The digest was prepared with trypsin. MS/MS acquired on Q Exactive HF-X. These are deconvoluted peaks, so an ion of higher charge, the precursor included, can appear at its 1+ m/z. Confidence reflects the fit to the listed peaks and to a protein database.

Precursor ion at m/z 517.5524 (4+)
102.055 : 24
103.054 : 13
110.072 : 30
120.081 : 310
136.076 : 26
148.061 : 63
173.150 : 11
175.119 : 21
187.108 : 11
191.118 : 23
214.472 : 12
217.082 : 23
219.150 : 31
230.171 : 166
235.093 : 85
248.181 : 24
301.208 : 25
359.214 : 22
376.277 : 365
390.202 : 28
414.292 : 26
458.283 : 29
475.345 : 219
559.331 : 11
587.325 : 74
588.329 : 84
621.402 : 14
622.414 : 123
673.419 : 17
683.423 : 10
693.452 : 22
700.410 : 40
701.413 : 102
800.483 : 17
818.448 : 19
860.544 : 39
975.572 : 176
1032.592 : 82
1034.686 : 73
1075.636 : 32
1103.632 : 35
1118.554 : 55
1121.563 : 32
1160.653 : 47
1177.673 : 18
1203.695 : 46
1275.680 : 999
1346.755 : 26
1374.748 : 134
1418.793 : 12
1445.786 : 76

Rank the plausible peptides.
[TMT6plex]-C[Carbamidomethyl]LK[TMT6plex]DGAGDVAFVK[TMT6plex]
Certainty: firm, 99%

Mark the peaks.
376.277 is y1, 475.345 is y2, 622.414 is y3, 693.452 is y4, 390.202 is b1, 860.544 is b3, 975.572 is b4, 1032.592 is b5, 1103.632 is b6, 1160.653 is b7, 1275.680 is b8, 1374.748 is b9, 1445.786 is b10, 1075.636 is a6, 1346.755 is a9, 120.081 is imm F, 230.171 is cleaved tag

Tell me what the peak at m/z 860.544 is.
m/z 860.544 is due to b3, that is, the first 3 residues (CLK), charge 1+.

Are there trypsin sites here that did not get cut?
1, C-terminal to K3.